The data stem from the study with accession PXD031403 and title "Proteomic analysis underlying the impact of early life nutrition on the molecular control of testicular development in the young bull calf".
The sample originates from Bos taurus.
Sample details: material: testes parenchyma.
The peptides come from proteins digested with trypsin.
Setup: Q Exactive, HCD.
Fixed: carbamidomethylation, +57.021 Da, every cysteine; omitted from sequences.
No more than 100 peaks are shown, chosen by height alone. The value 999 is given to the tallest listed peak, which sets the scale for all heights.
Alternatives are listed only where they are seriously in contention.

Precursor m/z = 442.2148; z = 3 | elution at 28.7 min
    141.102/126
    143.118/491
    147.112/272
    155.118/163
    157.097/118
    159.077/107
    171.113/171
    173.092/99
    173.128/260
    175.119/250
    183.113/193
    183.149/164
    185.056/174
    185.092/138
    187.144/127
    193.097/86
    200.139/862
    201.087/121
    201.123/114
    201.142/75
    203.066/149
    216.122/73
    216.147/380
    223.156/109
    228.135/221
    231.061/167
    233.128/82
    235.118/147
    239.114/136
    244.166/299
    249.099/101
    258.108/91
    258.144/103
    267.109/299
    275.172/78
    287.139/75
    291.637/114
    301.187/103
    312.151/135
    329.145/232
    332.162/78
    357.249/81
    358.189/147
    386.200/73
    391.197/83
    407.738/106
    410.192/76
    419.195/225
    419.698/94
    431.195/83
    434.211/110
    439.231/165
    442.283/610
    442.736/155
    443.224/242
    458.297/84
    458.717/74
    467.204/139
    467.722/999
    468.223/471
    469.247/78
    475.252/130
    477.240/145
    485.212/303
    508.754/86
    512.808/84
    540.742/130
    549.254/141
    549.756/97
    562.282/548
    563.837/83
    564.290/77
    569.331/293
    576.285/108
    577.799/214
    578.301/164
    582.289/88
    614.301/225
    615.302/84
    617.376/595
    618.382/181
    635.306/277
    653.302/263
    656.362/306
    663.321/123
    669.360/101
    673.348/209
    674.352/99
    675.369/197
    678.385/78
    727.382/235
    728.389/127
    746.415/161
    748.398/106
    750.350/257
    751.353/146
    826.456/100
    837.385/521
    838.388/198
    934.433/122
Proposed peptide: NLYPSSSHYTR (high)
Modifications: none | Chemical formula: C58H85N17O19 | Bonds covered: 8 of 10 | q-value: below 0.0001 | Protein: Protein SGT1 homolog (SUGT1, Q2KIK0) | Position in protein: 248-258 | Taxon: Bos taurus | Neutral mass: 1323.623 Da
Peak labels:
- 175.12: y1
- 200.14: a2
- 201.14: a2 iso1
- 228.14: b2
- 312.15: y8+++
- 332.16: y5++
- 391.20: b3
- 410.19: y7-H2O++
- 419.20: y7++
- 419.70: y7++ iso1
- 439.23: y3
- 458.72: y8-H2O++
- 467.72: y8++
- 468.22: y8++ iso1
- 540.74: y9-NH3++
- 549.25: y9++
- 549.76: y9++ iso1
- 576.29: y4
- 663.32: y5
- 750.35: y6
- 751.35: y6 iso1
- 837.39: y7
- 838.39: y7 iso1
- 934.43: y8